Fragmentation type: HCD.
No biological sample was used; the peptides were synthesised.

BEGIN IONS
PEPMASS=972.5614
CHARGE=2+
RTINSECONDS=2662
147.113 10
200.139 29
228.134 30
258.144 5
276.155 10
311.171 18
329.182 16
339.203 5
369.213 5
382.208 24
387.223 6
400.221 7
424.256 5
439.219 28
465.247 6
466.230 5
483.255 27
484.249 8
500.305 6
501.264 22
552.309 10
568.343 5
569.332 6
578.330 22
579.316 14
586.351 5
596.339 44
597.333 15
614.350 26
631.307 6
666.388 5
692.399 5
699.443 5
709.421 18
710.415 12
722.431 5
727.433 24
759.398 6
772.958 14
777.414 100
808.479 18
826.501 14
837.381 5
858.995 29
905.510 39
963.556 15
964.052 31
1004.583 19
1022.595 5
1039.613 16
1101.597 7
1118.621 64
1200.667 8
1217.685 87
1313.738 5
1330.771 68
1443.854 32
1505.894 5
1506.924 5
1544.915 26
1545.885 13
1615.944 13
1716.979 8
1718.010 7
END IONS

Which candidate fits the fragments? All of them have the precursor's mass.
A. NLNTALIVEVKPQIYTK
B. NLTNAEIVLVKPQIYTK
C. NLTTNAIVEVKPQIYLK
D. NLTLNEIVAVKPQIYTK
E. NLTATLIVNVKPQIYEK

E. b and y ions that find a matching peak: 4 for A, 7 for B, 7 for C, 7 for D and 27 for E.

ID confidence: near certain, 99%
Annotated peaks: y1 +K 147.11; y2 +E 276.16; y3 +Y 439.22; y4 +I 552.31; y6 +PQ 777.41; y7 +K 905.51; y8 +V 1004.58; y9 +N 1118.62; y10 +V 1217.69; y11 +I 1330.77; y12 +L 1443.85; y12++ 722.43; y13 +T 1544.92; y13++ 772.96; y14 +A 1615.94; y14++ 808.48; y15 +T 1716.98; y15++ 859.00; b2 +NL 228.13; b3 +T 329.18; b4 +A 400.22; b5 +T 501.26; b6 +L 614.35; b7 +I 727.43; b8 +V 826.50; b10 +NV 1039.61; b14 1505.89; y2-H2O 258.14; y6-H2O 759.40; y9-NH3 1101.60; y10-NH3 1200.67; y11-NH3 1313.74; b3-H2O 311.17; b4-H2O 382.21; b5-H2O 483.26; b6-H2O 596.34; b7-H2O 709.42; b7-NH3 710.42; b10-NH3 1022.60; a2 200.14; a6 586.35; a7 699.44; precursor-H2O++ 963.56; precursor-NH3++ 964.05; internal-PQI 339.20; internal-LTAT 387.22; internal-PQIYE 631.31